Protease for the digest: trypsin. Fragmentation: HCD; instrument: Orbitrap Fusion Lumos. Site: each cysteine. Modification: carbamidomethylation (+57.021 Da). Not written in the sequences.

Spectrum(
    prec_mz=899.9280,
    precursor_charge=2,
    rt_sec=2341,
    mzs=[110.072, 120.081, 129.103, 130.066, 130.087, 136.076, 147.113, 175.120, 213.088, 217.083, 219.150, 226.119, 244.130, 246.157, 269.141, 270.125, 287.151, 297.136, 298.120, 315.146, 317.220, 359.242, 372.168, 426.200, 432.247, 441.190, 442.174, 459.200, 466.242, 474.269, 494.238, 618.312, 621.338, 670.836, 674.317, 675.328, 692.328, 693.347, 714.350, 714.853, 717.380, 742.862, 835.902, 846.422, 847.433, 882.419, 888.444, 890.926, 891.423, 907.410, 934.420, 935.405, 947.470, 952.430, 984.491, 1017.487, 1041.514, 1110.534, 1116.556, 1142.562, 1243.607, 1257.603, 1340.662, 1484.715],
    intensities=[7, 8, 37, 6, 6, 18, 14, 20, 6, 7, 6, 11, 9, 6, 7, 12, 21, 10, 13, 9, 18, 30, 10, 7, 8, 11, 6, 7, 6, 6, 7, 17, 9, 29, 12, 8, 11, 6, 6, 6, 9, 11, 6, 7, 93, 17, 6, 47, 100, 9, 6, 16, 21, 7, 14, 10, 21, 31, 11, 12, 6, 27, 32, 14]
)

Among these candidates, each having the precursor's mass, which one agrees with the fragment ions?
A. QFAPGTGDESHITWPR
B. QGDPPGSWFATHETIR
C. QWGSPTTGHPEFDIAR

C fits best. Ion types: b and y; matched: 2 for A, 2 for B and 20 for C.

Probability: 99%
Fragment annotation:
m/z 175.120: y1
m/z 246.157: y2
m/z 359.242: y3
m/z 474.269: y4
m/z 621.338: y5
m/z 847.433: y7
m/z 984.491: y8
m/z 1041.514: y9
m/z 1142.562: y10
m/z 1243.607: y11
m/z 1340.662: y12
m/z 670.836: y12 2+
m/z 714.350: y13 2+
m/z 1484.715: y14
m/z 742.862: y14 2+
m/z 835.902: y15 2+
m/z 315.146: b2
m/z 372.168: b3
m/z 459.200: b4
m/z 952.430: b9
m/z 297.136: b2-H2O
m/z 298.120: b2-NH3
m/z 441.190: b4-H2O
m/z 442.174: b4-NH3
m/z 934.420: b9-H2O
m/z 935.405: b9-NH3
m/z 287.151: a2
m/z 890.926: prec-H2O 2+
m/z 891.423: prec-NH3 2+
m/z 494.238: PTTGH internal
m/z 110.072: H immonium
m/z 120.081: F immonium
m/z 714.853: y13 2+ M+1